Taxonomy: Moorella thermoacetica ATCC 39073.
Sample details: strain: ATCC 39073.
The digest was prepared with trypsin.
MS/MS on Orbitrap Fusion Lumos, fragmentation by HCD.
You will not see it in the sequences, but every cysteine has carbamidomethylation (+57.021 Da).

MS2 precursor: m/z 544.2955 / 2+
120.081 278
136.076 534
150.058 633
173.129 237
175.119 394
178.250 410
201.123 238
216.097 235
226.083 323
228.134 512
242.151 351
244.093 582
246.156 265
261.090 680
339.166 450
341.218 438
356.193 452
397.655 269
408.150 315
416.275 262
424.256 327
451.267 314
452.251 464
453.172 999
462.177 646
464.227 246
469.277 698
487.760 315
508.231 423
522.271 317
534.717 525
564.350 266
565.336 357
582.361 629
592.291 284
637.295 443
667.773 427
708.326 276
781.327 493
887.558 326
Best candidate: QLNILINEM
Estimated confidence: very strong, 99%
Elemental formula: C47H82N12O15S | Calculated monoisotopic mass: 1086.5743 Da | Mass error: +1.9 ppm | Matched intensity: 34% | Protein's organism: Moorella thermoacetica | Observed mass: 1086.576 Da | Order not fixed by the main ion series: Q1-L2, I6-E8
Ion assignments:
120.081 278 unassigned
136.076 534 unassigned
150.058 633 y1
173.129 237 unassigned
175.119 394 unassigned
178.250 410 unassigned
201.123 238 unassigned
216.097 235 unassigned
226.083 323 unassigned
228.134 512 unassigned
242.151 351 b2
244.093 582 unassigned
246.156 265 unassigned
261.090 680 y2-18
339.166 450 b3-17
341.218 438 int LNI
356.193 452 b3
397.655 269 unassigned
408.150 315 unassigned
416.275 262 unassigned
424.256 327 unassigned
451.267 314 b4-18
452.251 464 b4-17
453.172 999 unassigned
462.177 646 unassigned
464.227 246 unassigned
469.277 698 b4
487.760 315 unassigned
508.231 423 unassigned
522.271 317 unassigned
534.717 525 unassigned
564.350 266 b5-18
565.336 357 b5-17
582.361 629 b5
592.291 284 unassigned
637.295 443 unassigned
667.773 427 unassigned
708.326 276 unassigned
781.327 493 unassigned
887.558 326 unassigned